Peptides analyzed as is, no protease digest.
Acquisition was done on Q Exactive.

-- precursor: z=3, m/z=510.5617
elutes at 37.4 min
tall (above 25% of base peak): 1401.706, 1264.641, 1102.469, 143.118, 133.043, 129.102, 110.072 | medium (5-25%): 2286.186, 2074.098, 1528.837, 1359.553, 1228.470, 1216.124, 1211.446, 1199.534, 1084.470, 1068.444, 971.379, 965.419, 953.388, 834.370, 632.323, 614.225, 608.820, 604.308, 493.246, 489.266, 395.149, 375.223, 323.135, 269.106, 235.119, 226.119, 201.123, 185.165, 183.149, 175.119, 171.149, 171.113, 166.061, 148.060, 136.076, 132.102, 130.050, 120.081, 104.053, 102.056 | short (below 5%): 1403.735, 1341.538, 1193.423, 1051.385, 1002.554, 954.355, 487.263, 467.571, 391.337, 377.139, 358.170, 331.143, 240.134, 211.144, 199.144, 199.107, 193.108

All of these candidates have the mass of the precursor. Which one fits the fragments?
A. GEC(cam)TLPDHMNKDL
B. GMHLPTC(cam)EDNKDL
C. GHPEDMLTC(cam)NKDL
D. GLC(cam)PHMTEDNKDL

GLC(cam)PHMTEDNKDL, candidate D. The b and y ions that match come to 3 for A, 3 for B, 3 for C and 10 for D.

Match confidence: very strong
Assigned peaks:
  143.118 a_2
  110.072 H immonium
  133.043 C(cam) immonium
  1102.469 y_9
  171.113 b_2
  1199.534 y_10
  102.056 E immonium
  395.149 int C(cam)PH
  834.370 y_7
  489.266 y_4
  1359.553 y_11
  965.419 y_8
  1084.470 y_9-H2O
  375.223 y_3
  104.053 M immonium
  132.102 y_1
  331.143 b_3
  358.170 y_6-H2O++
  1341.538 y_11-H2O